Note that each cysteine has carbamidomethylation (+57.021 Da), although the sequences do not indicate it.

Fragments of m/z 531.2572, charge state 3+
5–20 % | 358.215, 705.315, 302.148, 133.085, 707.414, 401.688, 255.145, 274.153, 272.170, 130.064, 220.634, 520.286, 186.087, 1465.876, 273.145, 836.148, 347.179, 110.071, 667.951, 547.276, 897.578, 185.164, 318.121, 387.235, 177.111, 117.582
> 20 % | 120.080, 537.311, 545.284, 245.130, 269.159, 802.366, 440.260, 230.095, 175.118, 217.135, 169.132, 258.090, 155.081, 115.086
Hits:
1) IMLMPGFPCPLCR (prob. 99%)
Mods: only the fixed ones; Calculated monoisotopic mass: 1590.7543 Da; Error: -2.8 ppm; Explained intensity: 57%; Protein: Uncharacterized protein (NITMOv2_3627, A0A0K2GGQ6); Measured neutral mass: 1590.750 Da; Residues the ladder does not order: I1-M2, M4-F7, P10-C12
Labelled peaks: 120.08 immonium F, 155.08 int PG, 175.12 y1, 217.14 a2, 230.10 int PC-CO, 245.13 b2, 258.09 int PC, 273.15 y4²⁺, 302.15 int PGF, 318.12 y2-NH3, 358.22 b3, 401.69 y6²⁺, 545.28 y4, 705.32 y5, 802.37 y6

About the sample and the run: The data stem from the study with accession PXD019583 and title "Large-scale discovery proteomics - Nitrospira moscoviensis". Biological source: Nitrospira moscoviensis. Conditions of this sample: run type: fraction series; strain: M-1; genome: NZ_CP011801.1; material: cells; medium: NOB mineral salts medium with nitrite; setting: membrane bioreactor, steady state; extract: soluble protein fraction, high pH reversed-phase fractionated; fraction: high pH fraction 8. The protease used was trypsin. Spectrometer: Q Exactive.